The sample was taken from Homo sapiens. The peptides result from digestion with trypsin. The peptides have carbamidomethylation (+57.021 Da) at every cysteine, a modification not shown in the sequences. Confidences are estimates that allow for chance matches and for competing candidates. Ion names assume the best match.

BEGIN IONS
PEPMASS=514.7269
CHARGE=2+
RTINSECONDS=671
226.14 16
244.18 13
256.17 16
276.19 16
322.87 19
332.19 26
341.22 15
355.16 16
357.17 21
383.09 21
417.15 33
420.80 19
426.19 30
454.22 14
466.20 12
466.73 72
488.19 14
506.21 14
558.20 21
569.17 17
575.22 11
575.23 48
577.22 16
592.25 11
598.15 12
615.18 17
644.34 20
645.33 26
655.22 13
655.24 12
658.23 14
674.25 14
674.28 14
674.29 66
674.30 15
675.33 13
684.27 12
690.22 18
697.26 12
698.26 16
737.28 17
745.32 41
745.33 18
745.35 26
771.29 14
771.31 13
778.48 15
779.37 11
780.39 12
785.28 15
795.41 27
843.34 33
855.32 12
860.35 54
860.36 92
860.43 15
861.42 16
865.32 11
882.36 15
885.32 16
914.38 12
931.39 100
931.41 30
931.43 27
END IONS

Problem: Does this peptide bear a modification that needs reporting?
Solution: Yes. Modification list: phosphorylation on Y6.

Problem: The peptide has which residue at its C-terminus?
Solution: Lysine (K).

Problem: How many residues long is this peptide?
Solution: 9 residues.

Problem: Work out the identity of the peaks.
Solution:
332.19 → y3 +GQK
575.22 → y4 +Y[Phospho]
674.29 → y5 +V
745.33 → y6 +A
860.35 → y7 +D
931.39 → y8 +A
466.20 → y8 2+
355.16 → b4
454.22 → b5 +V
697.26 → b6 +Y[Phospho]
558.20 → y4-NH3
843.34 → y7-NH3
914.38 → y8-NH3
865.32 → b8-NH3
506.21 → prec-NH3 2+

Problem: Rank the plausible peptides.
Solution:
- PADAVY[Phospho]GQK (0.99)

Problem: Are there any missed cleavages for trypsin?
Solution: Missed sites: 0.

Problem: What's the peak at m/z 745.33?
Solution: The ion y6 gives the peak at m/z 745.33; it corresponds to the last 6 residues (AVYGQK), charge 1+.